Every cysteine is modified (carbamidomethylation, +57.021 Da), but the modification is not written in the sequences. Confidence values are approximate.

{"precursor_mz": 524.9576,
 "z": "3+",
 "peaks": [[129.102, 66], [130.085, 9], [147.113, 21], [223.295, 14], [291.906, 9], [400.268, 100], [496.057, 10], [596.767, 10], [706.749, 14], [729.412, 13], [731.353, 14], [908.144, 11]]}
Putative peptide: KTSIGIELESDPRK [60%]
Neutral mass: 1571.851 Da
Assignments:
| m/z | ion |
|---|---|
| 147.113 | y1 |
| 400.268 | y3 |
| 729.412 | b7 |
| 129.102 | y1-H2O |
| 130.085 | y1-NH3 |

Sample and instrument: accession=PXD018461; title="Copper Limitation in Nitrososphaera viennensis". This one is from Nitrososphaera viennensis EN76. The sample: strain: EN76; material: cells; treatment: copper limitation (TETA chelator); time: 13 days; extract: TRIzol protein extract. Proteins were proteolysed with trypsin. Instrument | Q Exactive Plus. Fragment peaks have been charge-reduced to 1+ wherever their charge could be determined.